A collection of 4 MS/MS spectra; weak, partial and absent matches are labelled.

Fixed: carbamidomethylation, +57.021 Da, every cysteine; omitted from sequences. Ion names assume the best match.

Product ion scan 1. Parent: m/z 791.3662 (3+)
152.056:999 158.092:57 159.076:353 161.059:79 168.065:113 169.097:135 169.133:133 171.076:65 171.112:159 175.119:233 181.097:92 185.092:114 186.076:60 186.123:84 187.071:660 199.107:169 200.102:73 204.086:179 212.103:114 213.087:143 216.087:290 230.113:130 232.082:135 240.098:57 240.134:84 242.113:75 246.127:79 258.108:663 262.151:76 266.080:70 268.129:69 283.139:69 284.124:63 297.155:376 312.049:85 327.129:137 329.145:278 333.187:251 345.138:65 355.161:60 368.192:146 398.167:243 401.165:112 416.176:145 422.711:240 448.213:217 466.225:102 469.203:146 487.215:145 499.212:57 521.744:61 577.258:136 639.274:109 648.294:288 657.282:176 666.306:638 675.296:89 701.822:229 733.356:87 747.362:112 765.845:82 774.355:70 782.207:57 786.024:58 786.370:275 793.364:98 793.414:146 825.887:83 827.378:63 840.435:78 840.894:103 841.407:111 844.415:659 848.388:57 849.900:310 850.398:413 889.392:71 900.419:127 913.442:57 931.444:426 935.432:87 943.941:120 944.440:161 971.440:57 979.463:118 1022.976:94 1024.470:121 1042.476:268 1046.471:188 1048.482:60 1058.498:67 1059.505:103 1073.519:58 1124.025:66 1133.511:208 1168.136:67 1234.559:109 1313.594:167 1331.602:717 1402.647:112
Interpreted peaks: y5 = 577.258, y12 = 1402.647, b2 +GE = 187.071, y2-18 = 185.092, a2 = 159.076
Peptide call: GELAPSPGMEEPAVWENPYNPS isolated at M+1 (40%); else anything else (60%)

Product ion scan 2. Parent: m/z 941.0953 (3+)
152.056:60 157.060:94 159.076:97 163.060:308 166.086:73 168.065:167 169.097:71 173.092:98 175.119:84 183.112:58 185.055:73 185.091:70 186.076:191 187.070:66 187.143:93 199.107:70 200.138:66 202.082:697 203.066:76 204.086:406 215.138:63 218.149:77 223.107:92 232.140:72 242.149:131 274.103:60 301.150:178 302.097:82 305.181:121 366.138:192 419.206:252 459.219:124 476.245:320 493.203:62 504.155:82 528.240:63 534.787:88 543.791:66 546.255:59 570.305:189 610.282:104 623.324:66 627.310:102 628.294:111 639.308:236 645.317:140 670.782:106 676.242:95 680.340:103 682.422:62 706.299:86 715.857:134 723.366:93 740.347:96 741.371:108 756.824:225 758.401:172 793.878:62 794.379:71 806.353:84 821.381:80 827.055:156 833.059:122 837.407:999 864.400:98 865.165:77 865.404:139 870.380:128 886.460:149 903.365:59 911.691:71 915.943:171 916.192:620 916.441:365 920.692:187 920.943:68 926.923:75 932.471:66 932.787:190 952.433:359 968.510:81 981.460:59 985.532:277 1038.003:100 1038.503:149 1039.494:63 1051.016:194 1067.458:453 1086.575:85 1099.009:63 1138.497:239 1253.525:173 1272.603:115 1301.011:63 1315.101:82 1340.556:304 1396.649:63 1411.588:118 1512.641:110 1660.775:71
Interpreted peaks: no ion series assigned
Peptide call: no confident match

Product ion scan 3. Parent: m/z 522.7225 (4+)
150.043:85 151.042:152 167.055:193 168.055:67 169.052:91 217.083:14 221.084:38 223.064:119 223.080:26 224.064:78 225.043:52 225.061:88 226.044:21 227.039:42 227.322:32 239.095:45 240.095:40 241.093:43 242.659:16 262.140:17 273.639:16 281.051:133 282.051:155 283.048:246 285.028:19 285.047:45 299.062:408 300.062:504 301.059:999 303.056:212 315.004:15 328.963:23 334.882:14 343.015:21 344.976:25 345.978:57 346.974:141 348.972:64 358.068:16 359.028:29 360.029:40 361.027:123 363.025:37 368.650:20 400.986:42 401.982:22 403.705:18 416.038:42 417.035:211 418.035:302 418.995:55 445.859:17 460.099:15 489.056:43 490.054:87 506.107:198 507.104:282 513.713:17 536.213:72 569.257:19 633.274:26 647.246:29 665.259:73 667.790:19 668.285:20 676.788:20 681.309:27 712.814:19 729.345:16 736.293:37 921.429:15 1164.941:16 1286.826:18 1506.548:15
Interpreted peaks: y2 +DK = 262.140, y4 +NC = 536.213, y5 +E = 665.259, y6 +A = 736.293, y6^2+ = 368.650, b2 +TD = 217.083, b12^2+ = 676.788, y5-18 = 647.246, b12-18^2+ = 667.790, b12-17^2+ = 668.285
Peptide call: TDFAKTCVADENAENCDK (85%); else anything else (15%)

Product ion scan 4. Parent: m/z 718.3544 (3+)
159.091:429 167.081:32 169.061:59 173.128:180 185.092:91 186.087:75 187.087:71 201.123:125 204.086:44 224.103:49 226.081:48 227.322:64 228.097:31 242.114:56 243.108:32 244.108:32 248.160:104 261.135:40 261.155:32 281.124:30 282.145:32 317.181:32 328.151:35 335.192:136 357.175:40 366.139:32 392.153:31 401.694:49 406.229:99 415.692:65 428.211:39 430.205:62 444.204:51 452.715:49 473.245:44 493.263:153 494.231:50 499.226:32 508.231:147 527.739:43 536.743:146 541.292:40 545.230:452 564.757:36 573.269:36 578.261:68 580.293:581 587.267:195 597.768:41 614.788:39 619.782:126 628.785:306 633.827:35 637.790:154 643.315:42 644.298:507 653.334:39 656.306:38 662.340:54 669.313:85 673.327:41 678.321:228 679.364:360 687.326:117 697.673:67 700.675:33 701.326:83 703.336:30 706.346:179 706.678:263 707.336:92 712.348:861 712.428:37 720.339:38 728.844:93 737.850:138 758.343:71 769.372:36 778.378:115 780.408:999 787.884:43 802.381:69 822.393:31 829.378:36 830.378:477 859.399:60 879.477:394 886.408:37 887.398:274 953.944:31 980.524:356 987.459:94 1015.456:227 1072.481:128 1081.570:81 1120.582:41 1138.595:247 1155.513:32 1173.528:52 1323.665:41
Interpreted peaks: no ion series assigned
Peptide call: none found

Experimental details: Proteins were digested with trypsin. Tandem mass spectra were obtained by HCD.